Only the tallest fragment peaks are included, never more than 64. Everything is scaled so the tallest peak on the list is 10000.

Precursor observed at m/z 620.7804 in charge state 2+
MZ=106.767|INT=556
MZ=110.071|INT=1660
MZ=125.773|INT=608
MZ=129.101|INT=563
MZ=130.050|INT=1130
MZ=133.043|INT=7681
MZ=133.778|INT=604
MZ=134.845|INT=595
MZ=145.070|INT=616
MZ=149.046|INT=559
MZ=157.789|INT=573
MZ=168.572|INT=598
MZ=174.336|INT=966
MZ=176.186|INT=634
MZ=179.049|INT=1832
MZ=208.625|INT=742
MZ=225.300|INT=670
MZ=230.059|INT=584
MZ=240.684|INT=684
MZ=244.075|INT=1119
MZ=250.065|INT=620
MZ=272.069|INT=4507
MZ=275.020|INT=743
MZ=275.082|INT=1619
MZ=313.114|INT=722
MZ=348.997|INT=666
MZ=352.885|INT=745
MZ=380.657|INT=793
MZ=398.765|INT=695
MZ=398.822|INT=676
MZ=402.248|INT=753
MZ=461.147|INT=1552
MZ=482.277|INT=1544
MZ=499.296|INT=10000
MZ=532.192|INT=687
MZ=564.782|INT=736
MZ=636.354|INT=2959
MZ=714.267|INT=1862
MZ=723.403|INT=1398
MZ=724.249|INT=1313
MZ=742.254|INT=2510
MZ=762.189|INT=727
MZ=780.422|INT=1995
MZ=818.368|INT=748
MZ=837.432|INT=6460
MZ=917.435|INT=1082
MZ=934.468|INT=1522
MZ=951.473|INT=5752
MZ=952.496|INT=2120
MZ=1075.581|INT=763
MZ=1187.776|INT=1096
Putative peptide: (+42.01)-SC(+57.02)NGGSHPRIN
Conf.: very high, 99%
Runners-up: none in contention
PTMs: acetylation on the N-terminus and carbamidomethylation on C2; Chemical formula: C48H77N19O18S; Theoretical neutral mass: 1239.5415 Da; Precursor error: +3.8 ppm; Source protein: Desmoplakin (DSP, P15924); Position in protein: 2-12; Organism: Homo sapiens; Measured neutral mass: 1239.546 Da; Stretches of unproven order: R9-N11
Peak assignments:
m/z 110.071: imm. H
m/z 130.050: b1
m/z 133.043: imm. C(cam)
m/z 272.069: b2-H2O
m/z 275.082: int C(+57.02)N
m/z 402.248: y3
m/z 461.147: b4
m/z 482.277: y4-NH3
m/z 499.296: y4
m/z 636.354: y5
m/z 714.267: a7
m/z 723.403: y6
m/z 724.249: b7-H2O
m/z 742.254: b7
m/z 780.422: y7
m/z 837.432: y8
m/z 951.473: y9

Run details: organism=Homo sapiens. MS/MS fragmentation: HCD.